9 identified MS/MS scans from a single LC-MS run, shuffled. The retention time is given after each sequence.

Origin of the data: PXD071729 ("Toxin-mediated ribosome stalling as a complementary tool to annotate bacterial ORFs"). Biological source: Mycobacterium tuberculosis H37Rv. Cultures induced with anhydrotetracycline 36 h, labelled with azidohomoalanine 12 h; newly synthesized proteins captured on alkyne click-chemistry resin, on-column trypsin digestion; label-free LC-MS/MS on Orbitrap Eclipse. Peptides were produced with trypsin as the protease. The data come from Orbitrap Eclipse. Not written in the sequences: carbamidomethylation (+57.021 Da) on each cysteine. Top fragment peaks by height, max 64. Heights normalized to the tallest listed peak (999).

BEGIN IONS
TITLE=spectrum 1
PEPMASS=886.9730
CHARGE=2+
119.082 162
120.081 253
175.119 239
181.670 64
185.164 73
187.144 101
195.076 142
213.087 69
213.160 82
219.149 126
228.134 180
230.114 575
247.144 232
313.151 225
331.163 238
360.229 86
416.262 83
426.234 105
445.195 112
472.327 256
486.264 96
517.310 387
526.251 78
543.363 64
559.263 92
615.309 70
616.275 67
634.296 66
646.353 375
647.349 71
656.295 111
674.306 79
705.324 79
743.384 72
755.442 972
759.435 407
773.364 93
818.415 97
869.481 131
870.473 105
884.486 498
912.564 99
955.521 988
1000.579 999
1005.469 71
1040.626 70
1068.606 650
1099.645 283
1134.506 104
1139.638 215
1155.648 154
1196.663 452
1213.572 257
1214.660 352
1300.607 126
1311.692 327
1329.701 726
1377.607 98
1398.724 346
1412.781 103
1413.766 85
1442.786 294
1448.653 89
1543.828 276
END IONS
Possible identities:
1. TQTLDDVIQLETQLR (99%)
Peak identities: {"y1": 175.119, "y3": 416.262, "y4": 517.310, "y5": 646.353, "y6": 759.435, "y8": 1000.579, "y9": 1099.645, "y10": 1214.660, "y11": 1329.701, "y12": 1442.786, "y13": 1543.828, "b2": 230.114, "b3": 331.163, "b6": 674.306, "b7": 773.364, "y7-H2O": 869.481, "y7-NH3": 870.473, "y10-H2O": 1196.663, "y11-H2O": 1311.692, "b2-NH3": 213.087, "b3-H2O": 313.151, "b4-H2O": 426.234, "b6-H2O": 656.295, "internal VI-CO": 185.164, "internal VI": 213.160, "internal TLDD": 445.195}
Looks chimeric with: AGVFSDGALAEPADLIAR/2 at m/z 886.96, with b3 228.134, y4 472.327, b8 705.324, y7 755.442, y8 884.486, y9 955.521, y10 1068.606, y11 1139.638, y14 1398.724
RT (min): 99.5

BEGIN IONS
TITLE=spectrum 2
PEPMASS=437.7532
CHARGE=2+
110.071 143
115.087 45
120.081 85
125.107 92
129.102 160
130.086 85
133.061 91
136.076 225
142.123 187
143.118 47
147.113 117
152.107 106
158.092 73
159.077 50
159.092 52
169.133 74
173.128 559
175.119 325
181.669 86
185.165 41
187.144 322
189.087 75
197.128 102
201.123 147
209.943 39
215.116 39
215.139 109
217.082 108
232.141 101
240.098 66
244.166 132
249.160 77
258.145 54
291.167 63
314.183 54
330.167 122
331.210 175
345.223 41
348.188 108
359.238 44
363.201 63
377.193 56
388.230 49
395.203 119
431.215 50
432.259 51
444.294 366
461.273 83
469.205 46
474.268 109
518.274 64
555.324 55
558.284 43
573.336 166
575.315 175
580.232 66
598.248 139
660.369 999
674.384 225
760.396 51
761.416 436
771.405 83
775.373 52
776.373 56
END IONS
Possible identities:
1. LTSELVGR (99%)
Peak identities: {"y1": 175.119, "y2": 232.141, "y3": 331.210, "y4": 444.294, "y5": 573.336, "y6": 660.369, "y7": 761.416, "b2": 215.139, "b4": 431.215, "y1-NH3": 158.092, "y2-NH3": 215.116, "y3-NH3": 314.183, "y5-H2O": 555.324, "b2-H2O": 197.128, "a2": 187.144, "internal TS": 189.087, "internal SE": 217.082, "internal SEL": 330.167}
RT (min): 44.6

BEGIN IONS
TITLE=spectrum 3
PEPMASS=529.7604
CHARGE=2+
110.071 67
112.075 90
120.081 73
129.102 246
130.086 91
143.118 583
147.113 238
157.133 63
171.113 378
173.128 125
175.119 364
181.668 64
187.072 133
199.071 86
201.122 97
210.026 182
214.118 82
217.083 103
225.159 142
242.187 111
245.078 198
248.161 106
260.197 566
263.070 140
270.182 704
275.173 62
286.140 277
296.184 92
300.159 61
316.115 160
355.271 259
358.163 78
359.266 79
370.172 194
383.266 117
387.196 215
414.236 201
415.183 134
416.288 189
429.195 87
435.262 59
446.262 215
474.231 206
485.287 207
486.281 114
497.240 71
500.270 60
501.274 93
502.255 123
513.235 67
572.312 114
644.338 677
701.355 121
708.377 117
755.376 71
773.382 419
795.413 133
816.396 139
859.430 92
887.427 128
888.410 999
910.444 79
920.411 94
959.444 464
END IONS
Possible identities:
1. VADELGSPDR (99%)
Peak identities: {"y1": 175.119, "y3": 387.196, "y4": 474.231, "y6": 644.338, "y7": 773.382, "y8": 888.410, "y9": 959.444, "b2": 171.113, "b3": 286.140, "b4": 415.183, "y3-NH3": 370.172, "y5-H2O": 513.235, "y7-H2O": 755.376, "a2": 143.118, "internal AD": 187.072, "internal DE-CO": 217.083, "internal DE": 245.078, "internal ADE": 316.115, "internal DEL": 358.163, "internal ADEL": 429.195}
RT (min): 37.0

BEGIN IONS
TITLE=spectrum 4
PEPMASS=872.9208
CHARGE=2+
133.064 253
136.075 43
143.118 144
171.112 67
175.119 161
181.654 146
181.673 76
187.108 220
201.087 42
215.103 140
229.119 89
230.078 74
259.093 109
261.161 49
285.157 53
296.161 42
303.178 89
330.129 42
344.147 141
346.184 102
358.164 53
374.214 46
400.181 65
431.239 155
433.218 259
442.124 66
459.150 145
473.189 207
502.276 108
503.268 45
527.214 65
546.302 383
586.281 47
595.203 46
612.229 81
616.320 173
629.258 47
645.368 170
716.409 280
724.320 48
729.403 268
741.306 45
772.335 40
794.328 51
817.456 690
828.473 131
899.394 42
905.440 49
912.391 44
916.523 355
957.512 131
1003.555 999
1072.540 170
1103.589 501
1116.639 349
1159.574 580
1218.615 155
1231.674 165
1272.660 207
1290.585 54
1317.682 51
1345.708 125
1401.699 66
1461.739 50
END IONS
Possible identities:
1. DVEELSDEVLNAGAQR (99%)
Peak identities: {"y1": 175.119, "y2": 303.178, "y3": 374.214, "y4": 431.239, "y5": 502.276, "y6": 616.320, "y7": 729.403, "y8": 828.473, "y9": 957.512, "y10": 1072.540, "y11": 1159.574, "y12": 1272.660, "y13": 1401.699, "b2": 215.103, "b3": 344.147, "b4": 473.189, "b5": 586.281, "a2": 187.108, "internal VEE": 358.164}
Looks chimeric with: AVNDNDLSVTAVLSGNR/2 at m/z 872.95, with b2 171.112, b3 285.157, y3 346.184, b4 400.181, y4 433.218, y5 546.302, b6 629.258, y6 645.368, y7 716.409, y8 817.456, y9 916.523, y10 1003.555, y11 1116.639, y12 1231.674, y13 1345.708
RT (min): 88.9

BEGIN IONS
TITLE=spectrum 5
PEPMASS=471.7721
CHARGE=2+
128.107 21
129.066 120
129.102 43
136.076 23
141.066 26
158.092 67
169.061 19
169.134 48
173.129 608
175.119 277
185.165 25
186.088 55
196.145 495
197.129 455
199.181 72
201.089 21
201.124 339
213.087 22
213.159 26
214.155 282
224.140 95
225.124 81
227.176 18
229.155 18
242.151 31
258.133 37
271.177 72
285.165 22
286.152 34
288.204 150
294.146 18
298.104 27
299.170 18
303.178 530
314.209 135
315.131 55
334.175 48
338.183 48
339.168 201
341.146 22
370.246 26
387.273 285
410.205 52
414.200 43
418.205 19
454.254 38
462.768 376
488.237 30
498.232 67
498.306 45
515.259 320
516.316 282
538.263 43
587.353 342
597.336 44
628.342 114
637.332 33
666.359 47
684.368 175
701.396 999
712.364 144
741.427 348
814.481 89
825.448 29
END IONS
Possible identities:
1. QINAEVLR (99%)
Peak identities: {"y1": 175.119, "y2": 288.204, "y3": 387.273, "y4": 516.316, "y5": 587.353, "y6": 701.396, "y7": 814.481, "b2": 242.151, "y1-NH3": 158.092, "y2-NH3": 271.177, "y3-NH3": 370.246, "y4-H2O": 498.306, "y6-NH3": 684.368, "b2-H2O": 224.140, "b2-NH3": 225.124, "b3-H2O": 338.183, "b3-NH3": 339.168, "b4-NH3": 410.205, "b5-H2O": 538.263, "b6-H2O": 637.332, "a2": 214.155, "parent-H2O++": 462.768, "internal VL-CO": 185.165, "internal NA": 186.088, "internal AE": 201.089, "internal VL": 213.159, "internal INA": 299.170, "internal NAE": 315.131, "internal NAEV": 414.200}
Looks chimeric with: TVLIPDQR/2 at m/z 471.27, with b2 201.124, y2 303.178, b3 314.209, y3 418.205, y4 515.259, y5 628.342, y6 741.427
RT (min): 53.6

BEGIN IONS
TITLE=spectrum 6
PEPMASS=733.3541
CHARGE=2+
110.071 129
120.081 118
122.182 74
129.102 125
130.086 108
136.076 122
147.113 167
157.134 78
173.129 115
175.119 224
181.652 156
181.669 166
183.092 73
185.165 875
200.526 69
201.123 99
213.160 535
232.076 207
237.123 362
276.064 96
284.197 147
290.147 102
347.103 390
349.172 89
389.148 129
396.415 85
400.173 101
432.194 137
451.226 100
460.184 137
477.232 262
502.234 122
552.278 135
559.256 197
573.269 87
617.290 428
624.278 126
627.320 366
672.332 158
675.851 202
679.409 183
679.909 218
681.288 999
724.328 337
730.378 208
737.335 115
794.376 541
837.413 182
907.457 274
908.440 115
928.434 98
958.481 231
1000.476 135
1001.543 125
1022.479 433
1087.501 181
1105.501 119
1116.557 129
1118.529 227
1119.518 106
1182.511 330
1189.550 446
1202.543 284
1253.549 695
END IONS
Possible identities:
1. LVACDLIGM[Oxidation]GASDK (99%)
Peak identities: {"y1": 147.113, "y3": 349.172, "y5": 477.232, "y7": 681.288, "y8": 794.376, "y9": 907.457, "y10": 1022.479, "y11": 1182.511, "y12": 1253.549, "b2": 213.160, "b3": 284.197, "b5": 559.256, "b6": 672.332, "y1-H2O": 129.102, "y1-NH3": 130.086, "y7-CH4SO": 617.290, "y8-CH4SO": 730.378, "y10-CH4SO": 958.481, "y12-CH4SO": 1189.550, "a2": 185.165, "internal AC": 232.076, "internal CD": 276.064, "internal ACD": 347.103, "internal CDL": 389.148, "internal ACDL": 460.184, "internal CDLI": 502.234}
Looks chimeric with: TYDSYLGDDYVR/2 at m/z 733.83, with y1 175.119, y4 552.278, y6 724.328, y7 837.413, y8 1000.476, y9 1087.501
RT (min): 69.8

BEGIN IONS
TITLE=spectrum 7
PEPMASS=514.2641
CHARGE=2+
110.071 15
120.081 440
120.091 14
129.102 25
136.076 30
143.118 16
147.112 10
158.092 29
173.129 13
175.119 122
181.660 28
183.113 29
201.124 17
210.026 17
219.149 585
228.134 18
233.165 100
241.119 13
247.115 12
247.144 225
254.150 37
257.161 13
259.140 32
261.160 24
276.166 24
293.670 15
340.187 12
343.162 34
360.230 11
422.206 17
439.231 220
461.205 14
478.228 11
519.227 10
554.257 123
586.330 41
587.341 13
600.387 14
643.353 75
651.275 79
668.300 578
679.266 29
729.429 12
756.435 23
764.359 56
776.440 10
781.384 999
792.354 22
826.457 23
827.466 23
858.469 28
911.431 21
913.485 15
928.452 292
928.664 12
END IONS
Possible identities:
1. VFLNDYTR (99%)
Peak identities: {"y1": 175.119, "y2": 276.166, "y3": 439.231, "y4": 554.257, "y5": 668.300, "y6": 781.384, "y7": 928.452, "b2": 247.144, "b3": 360.230, "y1-NH3": 158.092, "y2-NH3": 259.140, "y3-NH3": 422.206, "y5-NH3": 651.275, "y6-NH3": 764.359, "y7-NH3": 911.431, "a2": 219.149, "internal LN": 228.134, "internal FL-CO": 233.165, "internal FL": 261.160, "internal LND": 343.162, "imm(F)": 120.081, "imm(Y)": 136.076}
RT (min): 61.7

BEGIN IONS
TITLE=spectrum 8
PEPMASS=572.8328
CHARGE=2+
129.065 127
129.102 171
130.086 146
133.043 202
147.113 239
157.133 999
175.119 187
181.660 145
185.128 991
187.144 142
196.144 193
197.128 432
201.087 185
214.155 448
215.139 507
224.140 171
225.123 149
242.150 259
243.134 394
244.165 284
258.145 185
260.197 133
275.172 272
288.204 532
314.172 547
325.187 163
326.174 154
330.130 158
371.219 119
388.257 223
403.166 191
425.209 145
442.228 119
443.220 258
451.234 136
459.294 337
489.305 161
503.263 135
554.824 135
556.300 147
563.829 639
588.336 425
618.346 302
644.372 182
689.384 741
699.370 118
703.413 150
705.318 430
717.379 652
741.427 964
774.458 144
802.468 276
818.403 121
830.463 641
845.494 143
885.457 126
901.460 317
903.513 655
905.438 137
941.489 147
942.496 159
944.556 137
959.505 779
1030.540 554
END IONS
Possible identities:
1. QLTLAEASAIK (99%)
Peak identities: {"y1": 147.113, "y2": 260.197, "y5": 489.305, "y6": 618.346, "y7": 689.384, "y8": 802.468, "y9": 903.513, "b2": 242.150, "b9": 885.457, "y1-H2O": 129.102, "y1-NH3": 130.086, "b2-H2O": 224.140, "b2-NH3": 225.123, "b3-H2O": 325.187, "b3-NH3": 326.174, "a2": 214.155, "parent-H2O++": 563.829}
Looks chimeric with: LAELEEALQK/2 at m/z 572.32, with b2 185.128, y2 275.172, b3 314.172, y3 388.257, y4 459.294, b5 556.300, y5 588.336, y6 717.379, y7 830.463, y8 959.505, y9 1030.540
RT (min): 69.4

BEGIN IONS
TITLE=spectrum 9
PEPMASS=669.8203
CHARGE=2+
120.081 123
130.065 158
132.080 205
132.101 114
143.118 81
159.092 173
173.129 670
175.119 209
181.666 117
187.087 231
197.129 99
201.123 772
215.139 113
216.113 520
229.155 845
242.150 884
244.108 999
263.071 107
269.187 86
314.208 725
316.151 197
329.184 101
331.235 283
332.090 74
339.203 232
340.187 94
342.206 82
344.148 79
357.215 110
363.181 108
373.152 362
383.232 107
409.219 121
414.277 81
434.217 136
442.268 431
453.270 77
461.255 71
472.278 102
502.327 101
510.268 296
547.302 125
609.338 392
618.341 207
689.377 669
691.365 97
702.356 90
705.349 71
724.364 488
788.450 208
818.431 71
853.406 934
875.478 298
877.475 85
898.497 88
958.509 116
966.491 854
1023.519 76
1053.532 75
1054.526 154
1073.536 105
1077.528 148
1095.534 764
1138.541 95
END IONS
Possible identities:
1. GWEIEDVTAYR (99%)
Peak identities: {"y1": 175.119, "y3": 409.219, "y4": 510.268, "y5": 609.338, "y6": 724.364, "y7": 853.406, "y8": 966.491, "y9": 1095.534, "b2": 244.108, "b3": 373.152, "y9-H2O": 1077.528, "a2": 216.113, "internal EDV": 344.148, "imm(W)": 159.092}
Looks chimeric with: SLDM[Oxidation]SVAALAGMR/2 at m/z 669.33, with b2 201.123, b3 316.151, y3 363.181, y4 434.217, y5 547.302, y6 618.341, y7 689.377, y8 788.450, y9 875.478
RT (min): 89.3